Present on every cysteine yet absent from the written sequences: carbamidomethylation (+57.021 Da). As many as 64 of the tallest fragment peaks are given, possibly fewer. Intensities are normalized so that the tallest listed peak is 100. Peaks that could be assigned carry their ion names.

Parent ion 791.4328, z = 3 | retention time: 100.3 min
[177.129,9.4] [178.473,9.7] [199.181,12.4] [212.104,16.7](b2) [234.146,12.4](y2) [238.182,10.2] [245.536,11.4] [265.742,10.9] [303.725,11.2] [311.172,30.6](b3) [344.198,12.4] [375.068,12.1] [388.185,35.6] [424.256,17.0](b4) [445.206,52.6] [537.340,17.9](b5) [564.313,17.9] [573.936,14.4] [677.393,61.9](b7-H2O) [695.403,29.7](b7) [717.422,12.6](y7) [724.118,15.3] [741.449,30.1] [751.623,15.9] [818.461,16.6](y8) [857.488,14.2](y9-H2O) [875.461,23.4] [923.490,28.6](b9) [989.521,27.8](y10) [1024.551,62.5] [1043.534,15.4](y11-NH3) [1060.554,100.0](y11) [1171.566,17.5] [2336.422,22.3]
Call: NPVIISAPMYLIANGTLAAEVSK
Chance of being right: 0.99
Chemical formula: C107H178N26O32S | Precursor mass error: -2.3 ppm | Share of listed intensity explained: 50% | Protein match: Nitronate monooxygenase domain-containing protein (SMACR_06122, A0A8S8ZWE9) | Location: 30-52 | Protein's organism: Sordaria macrospora | Neutral mass: 2371.277 Da | Residues whose order the peaks leave open: N1-P2, S6-A7, P8-M9, Y10-I12, N14-G15, L17-V21, S22-K23

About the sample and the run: Species sampled: Sordaria macrospora. Sample details: strain: R19027 (wild type); genotype: wild type; genome: PRJNA391581; material: mycelium; time: 7 days; medium: BMM liquid medium; method: trypsin digestion, pH 8. Protease: trypsin.